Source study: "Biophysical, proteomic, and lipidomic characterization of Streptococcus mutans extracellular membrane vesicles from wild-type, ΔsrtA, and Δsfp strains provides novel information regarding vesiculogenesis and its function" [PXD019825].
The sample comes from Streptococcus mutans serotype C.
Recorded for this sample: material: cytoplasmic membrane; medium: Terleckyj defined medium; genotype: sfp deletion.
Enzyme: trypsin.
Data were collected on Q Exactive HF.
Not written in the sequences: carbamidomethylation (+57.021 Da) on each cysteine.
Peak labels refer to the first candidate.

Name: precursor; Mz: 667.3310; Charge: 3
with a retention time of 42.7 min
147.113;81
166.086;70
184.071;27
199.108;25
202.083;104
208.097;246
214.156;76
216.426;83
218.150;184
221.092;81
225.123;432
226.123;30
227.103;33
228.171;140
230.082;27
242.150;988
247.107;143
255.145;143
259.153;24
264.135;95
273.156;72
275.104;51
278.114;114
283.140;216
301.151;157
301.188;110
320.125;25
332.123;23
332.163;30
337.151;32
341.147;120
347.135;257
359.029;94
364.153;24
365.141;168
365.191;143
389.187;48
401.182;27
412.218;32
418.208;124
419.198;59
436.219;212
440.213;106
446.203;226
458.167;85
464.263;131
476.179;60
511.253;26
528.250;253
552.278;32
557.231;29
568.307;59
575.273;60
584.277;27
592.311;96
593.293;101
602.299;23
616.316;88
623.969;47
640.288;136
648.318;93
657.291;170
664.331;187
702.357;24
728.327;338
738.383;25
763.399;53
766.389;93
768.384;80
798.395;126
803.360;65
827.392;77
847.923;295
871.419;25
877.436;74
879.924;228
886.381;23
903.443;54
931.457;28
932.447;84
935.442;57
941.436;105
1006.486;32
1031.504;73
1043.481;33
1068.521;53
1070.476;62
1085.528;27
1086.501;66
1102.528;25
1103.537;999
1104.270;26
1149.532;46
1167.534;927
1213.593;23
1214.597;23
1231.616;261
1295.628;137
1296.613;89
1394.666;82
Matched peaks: 147.113 y1 +K; 218.150 y2 +A; 365.191 y3 +M[+15.9949]; 528.250 y4 +Y; 657.291 y5 +E; 728.327 y6 +A; 827.392 y7 +V; 941.436 y8 +N; 1070.476 y9 +E; 1167.534 y10 +P; 584.277 y10(2+); 1295.628 y11 +K; 648.318 y11(2+); 798.395 y15(2+); 879.924 y16(2+) +Y; 242.150 b2 +IQ; 301.188 y3-64; 593.293 y5-64; 664.331 y6-64; 763.399 y7-64; 877.436 y8-64; 1006.486 y9-64; 1103.537 y10-64; 1149.532 y10-18; 575.273 y10-18(2+); 616.316 y11-64(2+); 766.389 y15-64(2+); 847.923 y16-64(2+); 871.419 y16-17(2+); 935.442 y17-17(2+); 225.123 b2-17; 214.156 a2; 184.071 int GGS-18; 202.083 int GGS; 278.114 int YGG; 301.151 int GGSV; 341.147 int PEN; 364.153 int AEY; 440.213 int PENV; 511.253 int PENVA
Sequences that fit:
#1 IQYGGSVKPENVAEYM[+15.9949]AK (99%)
Modified residues: oxidation on M16
Calculated mass: 1998.9721 Da
Precursor mass error: -0.5 ppm
Protein: Triosephosphate isomerase (tpiA, P72484)
Protein positions: 209-226
Neutral mass: 1998.971 Da
Order taken from the database: I1-Q2, G4-V7